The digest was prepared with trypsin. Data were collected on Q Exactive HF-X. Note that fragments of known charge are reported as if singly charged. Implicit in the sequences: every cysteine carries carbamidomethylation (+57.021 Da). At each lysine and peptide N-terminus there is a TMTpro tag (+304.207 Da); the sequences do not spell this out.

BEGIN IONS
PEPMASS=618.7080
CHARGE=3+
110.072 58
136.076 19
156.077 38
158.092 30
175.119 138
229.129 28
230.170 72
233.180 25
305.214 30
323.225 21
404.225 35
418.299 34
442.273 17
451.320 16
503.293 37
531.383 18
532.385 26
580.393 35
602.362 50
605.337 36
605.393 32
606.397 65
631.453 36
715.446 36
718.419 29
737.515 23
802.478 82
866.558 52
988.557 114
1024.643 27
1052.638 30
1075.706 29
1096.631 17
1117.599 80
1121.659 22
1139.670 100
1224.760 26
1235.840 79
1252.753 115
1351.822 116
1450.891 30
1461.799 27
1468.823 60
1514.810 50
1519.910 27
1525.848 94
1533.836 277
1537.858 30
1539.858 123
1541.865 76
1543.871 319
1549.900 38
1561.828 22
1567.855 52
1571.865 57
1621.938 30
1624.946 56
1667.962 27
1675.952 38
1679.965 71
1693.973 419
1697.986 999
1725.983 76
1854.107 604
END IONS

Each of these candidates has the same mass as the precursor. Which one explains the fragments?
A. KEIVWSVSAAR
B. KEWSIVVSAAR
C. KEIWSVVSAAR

Answer: B, KEWSIVVSAAR.

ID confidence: very high
Peak assignments:
  175.119 y1+
  404.225 y4+
  503.293 y5+
  602.362 y6+
  715.446 y7+
  802.478 y8+
  988.557 y9+
  1117.599 y10+
  737.515 b1+
  866.558 b2+
  1052.638 b3+
  1139.670 b4+
  1252.753 b5+
  1351.822 b6+
  1450.891 b7+
  158.092 y1-NH3+
  229.129 y2-NH3+
  1121.659 b4-H2O+
  1519.910 b8-H2O+
  1024.643 a3+
  1224.760 a5+
  1854.107 parent+
  305.214 cleaved tag